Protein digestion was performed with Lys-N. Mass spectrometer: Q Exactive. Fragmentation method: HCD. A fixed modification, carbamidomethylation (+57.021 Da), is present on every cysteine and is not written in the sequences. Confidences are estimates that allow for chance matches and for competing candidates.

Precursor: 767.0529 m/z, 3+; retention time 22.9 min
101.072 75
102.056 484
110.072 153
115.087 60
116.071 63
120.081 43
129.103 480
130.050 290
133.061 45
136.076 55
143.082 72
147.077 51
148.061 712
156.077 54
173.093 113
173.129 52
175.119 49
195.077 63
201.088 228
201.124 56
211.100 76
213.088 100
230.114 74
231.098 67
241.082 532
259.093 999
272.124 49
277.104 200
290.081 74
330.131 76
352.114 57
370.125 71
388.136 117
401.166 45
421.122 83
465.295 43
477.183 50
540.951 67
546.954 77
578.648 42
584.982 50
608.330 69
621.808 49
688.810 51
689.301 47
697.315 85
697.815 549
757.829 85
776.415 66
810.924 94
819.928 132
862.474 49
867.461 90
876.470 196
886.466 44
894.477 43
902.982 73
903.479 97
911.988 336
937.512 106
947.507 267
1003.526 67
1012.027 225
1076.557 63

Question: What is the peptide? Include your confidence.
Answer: {"KKAHEETIKQTQESLAAEEE": "99%"}

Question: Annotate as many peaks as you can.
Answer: 101.072 Q immonium, 102.056 E immonium, 110.072 H immonium, 115.087 int. AA-CO, 129.103 b2²⁺, 130.050 y1-H2O, 143.082 int. AA, 148.061 y1, 173.093 int. AE-CO, 173.129 int. SL-CO, 201.088 int. AE, 201.124 int. SL, 213.088 int. ET-H2O, 230.114 int. QT, 231.098 int. ET, 259.093 y2-H2O, 272.124 int. AAE, 277.104 y2, 330.131 int. AEE, 388.136 y3-H2O, 401.166 int. AAEE, 465.295 b4, 477.183 y4, 776.415 b13²⁺, 810.924 b14-H2O²⁺, 819.928 b14²⁺, 867.461 b15-H2O²⁺, 876.470 b15²⁺, 902.982 b16-H2O²⁺, 903.479 b16-NH3²⁺, 911.988 b16²⁺, 937.512 b8, 947.507 b17²⁺, 1012.027 b18²⁺, 1076.557 b19²⁺

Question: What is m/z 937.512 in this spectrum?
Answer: The m/z 937.512 peak is b8, meaning the first 8 residues (KKAHEETI), charge 1+.